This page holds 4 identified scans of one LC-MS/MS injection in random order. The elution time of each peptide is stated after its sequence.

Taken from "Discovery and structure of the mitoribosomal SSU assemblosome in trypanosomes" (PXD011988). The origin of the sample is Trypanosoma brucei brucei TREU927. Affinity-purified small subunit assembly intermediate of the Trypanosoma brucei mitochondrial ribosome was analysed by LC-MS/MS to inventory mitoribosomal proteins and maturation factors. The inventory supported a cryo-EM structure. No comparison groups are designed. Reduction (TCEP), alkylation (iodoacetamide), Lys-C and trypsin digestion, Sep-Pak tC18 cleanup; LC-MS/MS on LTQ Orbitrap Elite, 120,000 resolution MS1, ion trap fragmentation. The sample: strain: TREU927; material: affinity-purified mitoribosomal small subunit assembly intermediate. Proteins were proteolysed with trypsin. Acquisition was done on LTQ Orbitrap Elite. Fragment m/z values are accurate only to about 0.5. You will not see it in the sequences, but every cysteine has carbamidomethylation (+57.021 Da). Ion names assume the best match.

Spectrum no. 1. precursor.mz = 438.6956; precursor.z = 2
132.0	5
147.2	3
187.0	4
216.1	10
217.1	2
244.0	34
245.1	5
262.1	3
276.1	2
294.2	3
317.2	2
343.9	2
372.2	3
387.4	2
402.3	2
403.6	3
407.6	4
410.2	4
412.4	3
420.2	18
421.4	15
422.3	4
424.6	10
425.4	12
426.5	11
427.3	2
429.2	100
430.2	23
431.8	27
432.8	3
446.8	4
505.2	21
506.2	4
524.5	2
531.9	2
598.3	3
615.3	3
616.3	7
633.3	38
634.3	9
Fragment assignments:
- y1, 147.2
- y2, 262.1
- y4, 505.2
- y5, 633.3
- y5(2+), 317.2
- y6(2+), 410.2
- b2, 244.0
- b3, 372.2
- y5-NH3, 616.3
- b5-NH3, 598.3
- a2, 216.1
- y4 M+1, 506.2
- y5 M+1, 634.3
Possible identities:
1. GWQNEDK (very high)
RT: 4.0 min

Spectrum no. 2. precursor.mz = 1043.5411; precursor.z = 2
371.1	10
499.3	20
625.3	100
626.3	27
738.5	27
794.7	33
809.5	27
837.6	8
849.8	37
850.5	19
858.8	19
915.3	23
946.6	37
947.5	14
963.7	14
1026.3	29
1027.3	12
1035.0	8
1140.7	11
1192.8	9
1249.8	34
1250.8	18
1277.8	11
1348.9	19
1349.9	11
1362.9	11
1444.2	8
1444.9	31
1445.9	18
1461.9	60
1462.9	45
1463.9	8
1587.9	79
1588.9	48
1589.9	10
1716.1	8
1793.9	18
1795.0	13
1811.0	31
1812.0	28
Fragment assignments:
- y5, 625.3
- y6, 738.5
- y7, 809.5
- y8, 946.6
- y10, 1192.8
- y11, 1249.8
- y12, 1362.9
- y14, 1587.9
- y14(2+), 794.7
- y15, 1716.1
- y15(2+), 858.8
- y16(2+), 915.3
- y17(2+), 963.7
- b3, 371.1
- b4, 499.3
- b7, 837.6
- b10, 1140.7
- b11, 1277.8
- b12, 1348.9
- b13, 1461.9
- b16, 1811.0
- b13-NH3, 1444.9
- b16-NH3, 1793.9
- y5 M+1, 626.3
- y8 M+1, 947.5
- y11 M+1, 1250.8
- b12 M+1, 1349.9
- b13-NH3 M+1, 1445.9
- b13 M+1, 1462.9
- y14 M+1, 1588.9
- b16-NH3 M+1, 1795.0
Possible identities:
1. CPIQPQLGFVHALPHDTR (high)
RT: 34.1 min

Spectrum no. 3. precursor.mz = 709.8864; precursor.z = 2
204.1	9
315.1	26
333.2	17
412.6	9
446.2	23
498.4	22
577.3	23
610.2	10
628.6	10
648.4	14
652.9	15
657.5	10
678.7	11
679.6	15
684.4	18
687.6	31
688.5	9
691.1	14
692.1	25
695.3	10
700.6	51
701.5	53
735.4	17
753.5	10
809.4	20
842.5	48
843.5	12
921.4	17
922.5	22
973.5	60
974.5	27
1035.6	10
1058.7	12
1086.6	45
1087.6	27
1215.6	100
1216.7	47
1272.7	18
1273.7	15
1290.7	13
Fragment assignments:
- y2, 204.1
- y3, 333.2
- y4, 446.2
- y5, 577.3
- y6, 648.4
- y7, 735.4
- y9, 921.4
- b4, 498.4
- b6, 684.4
- b8, 842.5
- b9, 973.5
- b10, 1086.6
- b11, 1215.6
- b12, 1272.7
- y3-H2O, 315.1
- prec-H2O(2+), 700.6
- b8 M+1, 843.5
- b9 M+1, 974.5
- b10 M+1, 1087.6
- b11 M+1, 1216.7
- b12 M+1, 1273.7
Possible identities:
1. RLVESVSAMLEGK (very high)
RT: 38.3 min

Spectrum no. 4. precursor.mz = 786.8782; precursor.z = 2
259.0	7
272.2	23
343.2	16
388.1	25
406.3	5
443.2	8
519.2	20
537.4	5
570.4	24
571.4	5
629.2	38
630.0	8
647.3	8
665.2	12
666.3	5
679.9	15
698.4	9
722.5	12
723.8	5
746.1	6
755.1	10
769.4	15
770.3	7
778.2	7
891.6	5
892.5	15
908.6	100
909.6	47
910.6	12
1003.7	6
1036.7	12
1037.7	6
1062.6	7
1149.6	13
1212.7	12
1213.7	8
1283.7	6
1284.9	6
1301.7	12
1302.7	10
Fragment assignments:
- y2, 272.2
- y3, 343.2
- y5, 570.4
- y6, 698.4
- y8, 908.6
- y9, 1036.7
- y12(2+), 722.5
- b5, 665.2
- b11, 1301.7
- y8-NH3, 891.6
- b2-H2O, 259.0
- b3-H2O, 388.1
- b4-H2O, 519.2
- b5-H2O, 647.3
- b10-H2O, 1212.7
- b11-H2O, 1283.7
- y5 M+1, 571.4
- b5 M+1, 666.3
- y8 M+1, 909.6
- y9 M+1, 1037.7
- b11-H2O M+1, 1284.9
- b11 M+1, 1302.7
Possible identities:
1. EM(+15.99)EMQPLQNLAPR (very high)
RT: 35.3 min